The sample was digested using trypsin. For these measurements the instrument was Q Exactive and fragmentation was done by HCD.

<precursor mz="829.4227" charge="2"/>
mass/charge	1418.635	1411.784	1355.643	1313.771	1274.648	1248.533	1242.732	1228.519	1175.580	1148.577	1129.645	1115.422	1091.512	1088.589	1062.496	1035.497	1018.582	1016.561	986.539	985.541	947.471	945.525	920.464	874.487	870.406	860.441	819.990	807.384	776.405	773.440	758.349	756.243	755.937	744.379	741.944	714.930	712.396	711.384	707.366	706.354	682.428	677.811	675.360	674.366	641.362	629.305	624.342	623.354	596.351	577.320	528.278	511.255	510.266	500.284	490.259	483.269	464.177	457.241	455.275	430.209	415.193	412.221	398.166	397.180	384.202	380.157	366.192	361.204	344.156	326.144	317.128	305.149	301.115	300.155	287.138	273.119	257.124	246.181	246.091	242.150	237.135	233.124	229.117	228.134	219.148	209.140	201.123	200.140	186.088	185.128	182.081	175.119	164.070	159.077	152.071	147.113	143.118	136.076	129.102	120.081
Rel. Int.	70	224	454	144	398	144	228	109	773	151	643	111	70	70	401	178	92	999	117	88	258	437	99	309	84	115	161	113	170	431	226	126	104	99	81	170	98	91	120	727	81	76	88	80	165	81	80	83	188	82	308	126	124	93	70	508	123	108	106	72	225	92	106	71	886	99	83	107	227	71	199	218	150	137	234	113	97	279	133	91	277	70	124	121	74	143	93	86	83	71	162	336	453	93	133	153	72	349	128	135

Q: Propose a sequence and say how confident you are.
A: FVHVIDSSGNQLWR, very strong

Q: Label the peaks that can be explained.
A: immonium F = 120.081, y1 = 175.119, a2 = 219.148, y2 = 361.204, b3-H2O = 366.192, b3 = 384.202, a4 = 455.275, b4 = 483.269, b5 = 596.351, y11-NH3++ = 629.305, y12++ = 706.354, b6 = 711.384, y7 = 860.441, y8 = 947.471, y9 = 1062.496, y10 = 1175.580, y11 = 1274.648
Further peaks fit a co-eluting peptide: NGPELLDITTDNTQK, 2+, precursor 829.91. Ions: y1 = 147.113, b4 = 398.166, y4 = 490.259, y7 = 807.384, y8 = 920.464, y9 = 1035.497, y10 = 1148.577